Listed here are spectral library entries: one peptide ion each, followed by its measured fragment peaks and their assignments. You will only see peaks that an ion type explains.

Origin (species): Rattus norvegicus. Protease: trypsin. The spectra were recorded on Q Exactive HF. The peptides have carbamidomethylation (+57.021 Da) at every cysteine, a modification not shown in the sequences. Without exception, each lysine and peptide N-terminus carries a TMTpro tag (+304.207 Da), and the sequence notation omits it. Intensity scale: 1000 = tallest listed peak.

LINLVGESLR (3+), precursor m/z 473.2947
- 112.087 (11) <immonium R-NH3>
- 157.097 (15) <internal VG>
- 158.092 (42) <y1-NH3>
- 159.076 (13) <internal GE-CO>
- 173.128 (39) <internal SL-CO>
- 175.119 (128) <y1>
- 183.113 (19) <internal SL-H2O>
- 187.071 (26) <internal GE>
- 200.139 (30) <internal IN-CO>
- 201.123 (29) <internal SL>
- 228.134 (34) <internal IN>
- 256.093 (25) <internal GES-H2O>
- 271.176 (33) <y2-NH3>
- 274.103 (51) <internal GES>
- 288.203 (20) <y2>
- 305.214 (51) <tag ion>
- 358.208 (45) <y3-NH3>
- 375.235 (121) <y3>
- 390.303 (83) <a1>
- 418.298 (517) <b1>
- 503.387 (21) <a2>
- 504.277 (60) <y4>
- 531.382 (369) <b2>
- 543.288 (30) <y5-H2O>
- 544.271 (36) <y5-NH3>
- 561.299 (1000) <y5>
- 617.430 (70) <a3>
- 643.340 (15) <y6-NH3>
- 645.425 (957) <b3>
- 660.367 (387) <y6>
- 730.514 (81) <a4>
- 758.509 (251) <b4>
- 773.451 (77) <y7>
- 887.493 (27) <y8>
Chance of being right: 99%

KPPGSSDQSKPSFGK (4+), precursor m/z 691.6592
- 305.214 (93) <tag ion>
- 451.319 (64) <y1>
- 508.340 (95) <y2>
- 541.225 (39) <internal PPGSSD>
- 655.410 (54) <y3>
- 709.521 (96) <a1>
- 737.516 (466) <b1>
- 742.442 (33) <y4>
- 839.494 (446) <y5>
- 1271.800 (35) <y6>
- 1277.734 (118) <b7>
- 1358.828 (36) <y7>
- 1405.792 (47) <b8>
- 1486.886 (102) <y8>
- 1492.825 (44) <b9>
- 1832.998 (33) <y12>
- 1897.130 (59) <a10>
- 1925.126 (178) <b10>
- 1930.052 (108) <y13>
- 2009.093 (43) <y14-H2O>
- 2027.104 (598) <y14>
- 2763.613 (1000) <prec>
Chance of being right: 99%

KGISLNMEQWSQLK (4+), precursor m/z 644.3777
- 159.092 (546) <immonium W>
- 216.098 (54) <internal SQ>
- 305.214 (60) <tag ion>
- 451.320 (646) <y1>
- 564.404 (432) <y2>
- 674.453 (55) <y3-H2O>
- 675.437 (94) <y3-NH3>
- 692.463 (170) <y3>
- 762.469 (46) <y4-NH3>
- 779.495 (260) <y4>
- 796.952 (56) <b9-NH3^2>
- 879.627 (36) <a3>
- 907.622 (127) <b3>
- 965.575 (61) <y5>
- 976.643 (52) <b4-H2O>
- 994.654 (183) <b4>
- 1079.743 (48) <a5>
- 1089.728 (32) <b5-H2O>
- 1107.738 (221) <b5>
- 1193.786 (71) <a6>
- 1221.781 (1000) <b6>
- 1324.828 (101) <a7>
- 1352.822 (451) <b7>
- 1453.875 (126) <a8>
- 1464.840 (52) <b8-NH3>
- 1481.865 (853) <b8>
- 1581.928 (178) <a9>
- 1609.923 (804) <b9>
- 1768.007 (31) <a10>
- 1796.003 (79) <b10>
- 1865.021 (60) <b11-H2O>
- 1883.038 (29) <b11>
Chance of being right: 99%

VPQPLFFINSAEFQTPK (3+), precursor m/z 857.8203
- 120.081 (243) <immonium F>
- 183.149 (67) <internal PL-CO>
- 201.087 (21) <internal AE>
- 202.082 (46) <internal NS>
- 211.144 (49) <internal PL>
- 212.103 (22) <internal QT-H2O>
- 226.118 (54) <internal PQ>
- 230.113 (19) <internal QT>
- 267.149 (26) <internal FF-CO>
- 276.134 (44) <internal FQ>
- 288.119 (22) <internal SAE>
- 295.144 (33) <internal FF>
- 305.214 (62) <tag ion>
- 358.212 (70) <internal PLF>
- 376.288 (67) <a1>
- 377.182 (25) <internal FQT>
- 402.161 (30) <internal NSAE>
- 404.283 (472) <b1>
- 436.255 (32) <internal PQPL>
- 451.320 (208) <y1>
- 505.282 (46) <internal PLFF>
- 548.373 (1000) <y2>
- 583.324 (39) <internal PQPLF>
- 601.399 (50) <a3>
- 618.365 (26) <internal PLFFI>
- 629.394 (769) <b3>
- 649.420 (242) <y3>
- 726.447 (257) <b4>
- 730.394 (77) <internal PQPLFF>
- 759.468 (42) <y4-H2O>
- 760.452 (67) <y4-NH3>
- 777.479 (97) <y4>
- 811.535 (109) <a5>
- 839.530 (592) <b5>
- 906.535 (27) <y5-H2O>
- 924.547 (115) <y5>
- 958.604 (49) <a6>
- 986.599 (514) <b6>
- 1035.577 (29) <y6-H2O>
- 1053.589 (73) <y6>
- 1105.673 (25) <a7>
- 1124.628 (29) <y7>
- 1133.667 (262) <b7>
- 1211.662 (20) <y8>
- 1246.751 (95) <b8>
- 1307.683 (21) <y9-H2O>
- 1325.703 (23) <y9>
- 1360.797 (24) <b9>
- 1429.816 (35) <b10-H2O>
- 1447.827 (64) <b10>
Chance of being right: 99%

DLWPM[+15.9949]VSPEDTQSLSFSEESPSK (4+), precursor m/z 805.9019
- 120.081 (124) <immonium F>
- 159.092 (80) <immonium W>
- 199.071 (33) <internal DT-H2O>
- 217.082 (58) <internal DT>
- 245.095 (179) <internal PM[+15.9949]>
- 342.129 (63) <internal PED>
- 344.164 (55) <internal PM[+15.9949]V>
- 346.124 (38) <internal EDT>
- 420.241 (109) <b1>
- 431.196 (85) <internal PM[+15.9949]VS>
- 443.177 (37) <internal PEDT>
- 451.320 (176) <y1>
- 533.325 (283) <b2>
- 538.352 (253) <y2>
- 571.235 (54) <internal PEDTQ>
- 635.405 (811) <y3>
- 658.267 (58) <internal PEDTQS>
- 691.410 (181) <a3>
- 719.405 (1000) <b3>
- 722.437 (289) <y4>
- 816.457 (61) <b4>
- 851.478 (71) <y5>
- 899.495 (56) <b5-CH4SO>
- 963.493 (161) <b5>
- 980.522 (43) <y6>
- 1062.561 (125) <b6>
- 1067.553 (83) <y7>
- 1085.594 (55) <b7-CH4SO>
- 1131.583 (47) <b7-H2O>
- 1149.593 (169) <b7>
- 1214.622 (37) <y8>
- 1301.654 (57) <y9>
Chance of being right: 99%